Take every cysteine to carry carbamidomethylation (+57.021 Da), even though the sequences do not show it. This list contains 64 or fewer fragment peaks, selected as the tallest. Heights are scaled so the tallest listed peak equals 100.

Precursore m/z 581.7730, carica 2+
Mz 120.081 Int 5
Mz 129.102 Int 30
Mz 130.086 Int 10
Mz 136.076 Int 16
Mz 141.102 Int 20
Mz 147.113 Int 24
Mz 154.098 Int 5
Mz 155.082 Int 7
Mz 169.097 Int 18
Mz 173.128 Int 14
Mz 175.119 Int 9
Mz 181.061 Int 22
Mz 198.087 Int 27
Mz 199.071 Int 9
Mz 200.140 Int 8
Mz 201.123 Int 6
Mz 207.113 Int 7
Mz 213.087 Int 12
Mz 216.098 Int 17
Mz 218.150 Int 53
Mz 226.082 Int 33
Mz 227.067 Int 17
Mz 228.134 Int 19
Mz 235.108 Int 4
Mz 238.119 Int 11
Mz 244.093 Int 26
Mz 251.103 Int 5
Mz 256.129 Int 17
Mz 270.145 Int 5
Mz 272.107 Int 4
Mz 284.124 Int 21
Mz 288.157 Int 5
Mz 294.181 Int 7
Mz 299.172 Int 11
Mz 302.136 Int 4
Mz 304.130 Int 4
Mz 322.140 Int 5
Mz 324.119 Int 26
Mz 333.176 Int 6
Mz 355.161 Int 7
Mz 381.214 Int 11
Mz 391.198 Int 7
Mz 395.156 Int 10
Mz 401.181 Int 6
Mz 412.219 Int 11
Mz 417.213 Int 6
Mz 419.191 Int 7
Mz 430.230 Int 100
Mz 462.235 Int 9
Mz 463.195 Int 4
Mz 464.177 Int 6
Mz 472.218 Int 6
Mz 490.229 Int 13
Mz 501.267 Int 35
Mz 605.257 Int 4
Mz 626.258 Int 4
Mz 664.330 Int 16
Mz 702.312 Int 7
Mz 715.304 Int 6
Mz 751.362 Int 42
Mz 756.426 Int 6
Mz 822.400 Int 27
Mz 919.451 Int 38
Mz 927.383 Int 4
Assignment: QDPASYAPDAK (almost certain)
Modifications: none
Cleavages seen: 9 of 10
Species: Homo sapiens
Order not shown by the fragments: Q1-D2
Fragment annotation: y1-H2O = 129.10, y1-NH3 = 130.09, immonium Y = 136.08, int(PA-CO) = 141.10, y1 = 147.11, int(PA) = 169.10, y2-H2O = 200.14, y2-NH3 = 201.12, int(YA-CO) = 207.11, int(DP) = 213.09, a2 = 216.10, y2 = 218.15, b2-H2O = 226.08, b2-NH3 = 227.07, int(YA) = 235.11, int(PAS-H2O) = 238.12, b2 = 244.09, int(SY) = 251.10, int(PAS) = 256.13, int(DPA) = 284.12, int(ASY-H2O) = 304.13, int(ASY) = 322.14, b3-NH3 = 324.12, y3 = 333.18, int(APDA) = 355.16, b4-NH3 = 395.16, y4-H2O = 412.22, int(PASY) = 419.19, y4 = 430.23, int(PASYA) = 490.23, y5 = 501.27, y6 = 664.33, b7-H2O = 715.30, y7 = 751.36, y8 = 822.40, y9 = 919.45, b9-H2O = 927.38

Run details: The sample under study is from Homo sapiens. Recorded for this sample: clinical group: histologically normal; time: adult; material: frontal cortex; extract: SDS-PAGE gel protein fractionation; method: gel fractionation, LTQ Orbitrap Elite; fraction: 19. Digested with trypsin. Fragmented using HCD.